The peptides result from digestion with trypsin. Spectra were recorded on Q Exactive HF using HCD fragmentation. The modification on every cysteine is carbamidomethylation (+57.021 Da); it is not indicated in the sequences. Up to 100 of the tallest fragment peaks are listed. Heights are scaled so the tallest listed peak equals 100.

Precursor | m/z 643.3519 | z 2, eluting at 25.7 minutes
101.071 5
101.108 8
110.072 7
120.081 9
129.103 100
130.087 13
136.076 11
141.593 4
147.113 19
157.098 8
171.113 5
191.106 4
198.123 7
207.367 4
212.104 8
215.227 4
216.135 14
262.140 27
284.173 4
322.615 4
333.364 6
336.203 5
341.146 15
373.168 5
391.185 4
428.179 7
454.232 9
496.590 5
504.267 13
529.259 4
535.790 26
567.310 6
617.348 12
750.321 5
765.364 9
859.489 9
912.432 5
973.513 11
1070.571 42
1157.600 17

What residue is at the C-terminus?
That is lysine (K).

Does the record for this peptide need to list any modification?
Modifications to report: none.

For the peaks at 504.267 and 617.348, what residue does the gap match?
The gap amounts to 113.081; the matching residue is leucine or isoleucine (L/I) at residue mass 113.084.

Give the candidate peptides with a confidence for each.
#1 KSPNEILLEDK: very high

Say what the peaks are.
y1-H2O 129.103 | y9 1070.571 | y2 262.140 | y9(2+) 535.790 | y1 147.113 | y10 1157.600 | internal PNE 341.146 | b2 216.135 | y1-NH3 130.087 | y4 504.267 | y5 617.348 | y8 973.513 | internal PNEI 454.232 | y7 859.489 | a1 101.108 | internal PN 212.104 | internal SPNE 428.179 | b2-H2O 198.123 | internal PNEIL 567.310 | y3-H2O 373.168 | y3 391.185

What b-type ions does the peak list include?
b2.

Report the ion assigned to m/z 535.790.
The peak at m/z 535.790 is the ion y9(2+), which here means the last 9 residues (PNEILLEDK), charge 2+.

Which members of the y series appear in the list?
y1, y2, y3, y4, y5, y7, y8, y9 and y10.

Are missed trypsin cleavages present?
The missed-cleavage count is 1, with no cut after K1.